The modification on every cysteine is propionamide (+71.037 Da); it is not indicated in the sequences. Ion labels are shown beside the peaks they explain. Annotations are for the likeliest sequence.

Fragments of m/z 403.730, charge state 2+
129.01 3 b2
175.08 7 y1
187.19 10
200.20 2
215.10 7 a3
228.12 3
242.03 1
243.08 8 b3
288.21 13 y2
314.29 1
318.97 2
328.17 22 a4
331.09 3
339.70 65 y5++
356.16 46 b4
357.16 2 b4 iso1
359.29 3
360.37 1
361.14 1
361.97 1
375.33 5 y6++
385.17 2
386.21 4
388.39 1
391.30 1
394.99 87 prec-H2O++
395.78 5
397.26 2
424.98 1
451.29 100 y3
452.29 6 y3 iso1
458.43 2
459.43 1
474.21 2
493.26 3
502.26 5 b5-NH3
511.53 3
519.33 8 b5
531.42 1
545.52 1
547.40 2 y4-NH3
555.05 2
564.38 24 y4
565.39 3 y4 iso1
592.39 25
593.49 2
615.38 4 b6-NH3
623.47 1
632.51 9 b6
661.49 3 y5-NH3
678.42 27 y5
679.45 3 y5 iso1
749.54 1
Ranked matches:
1. GANIYLR (99%)
Modified residues: none
Molecular formula: C36H59N11O10
Calculated monoisotopic mass: 805.4446 Da
Intensity explained: 84%
Order not fixed by the main ion series: none

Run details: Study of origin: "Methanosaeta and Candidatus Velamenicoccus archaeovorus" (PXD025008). The digesting enzyme was trypsin. Instrument used: LTQ Orbitrap Velos. Fragmentation used: CID. Expect fragment mass errors of up to 0.5 m/z.